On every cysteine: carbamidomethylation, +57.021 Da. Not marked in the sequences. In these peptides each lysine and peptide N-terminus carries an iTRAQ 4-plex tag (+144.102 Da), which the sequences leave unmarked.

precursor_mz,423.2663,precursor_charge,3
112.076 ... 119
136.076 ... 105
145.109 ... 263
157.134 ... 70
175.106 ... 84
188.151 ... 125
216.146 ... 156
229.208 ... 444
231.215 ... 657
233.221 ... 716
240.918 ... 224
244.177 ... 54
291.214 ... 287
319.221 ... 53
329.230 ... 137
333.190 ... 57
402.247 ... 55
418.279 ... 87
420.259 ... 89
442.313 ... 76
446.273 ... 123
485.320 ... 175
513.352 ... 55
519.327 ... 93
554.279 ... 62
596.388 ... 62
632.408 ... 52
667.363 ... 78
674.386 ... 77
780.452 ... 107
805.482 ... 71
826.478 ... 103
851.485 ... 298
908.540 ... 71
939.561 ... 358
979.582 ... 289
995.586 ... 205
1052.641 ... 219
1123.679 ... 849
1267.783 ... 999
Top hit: unidentified
Measured neutral mass: 1266.777 Da

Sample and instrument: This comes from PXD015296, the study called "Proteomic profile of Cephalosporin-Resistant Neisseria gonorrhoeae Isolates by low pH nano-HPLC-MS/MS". The sample was taken from Neisseria gonorrhoeae. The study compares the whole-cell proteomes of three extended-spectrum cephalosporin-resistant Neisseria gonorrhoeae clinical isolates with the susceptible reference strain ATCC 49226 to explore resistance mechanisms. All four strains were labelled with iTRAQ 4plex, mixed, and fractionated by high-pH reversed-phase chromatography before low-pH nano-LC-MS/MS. Conditions of this sample: material: cells; medium: GC agar; time: 20 h growth; extract: whole-cell lysate, tryptic peptides; itraq channels: reference strain ATCC 49226 (114) and three cephalosporin-resistant clinical isolates (115, 116, 117). Proteolysis: trypsin. Acquisition instrument: Q Exactive.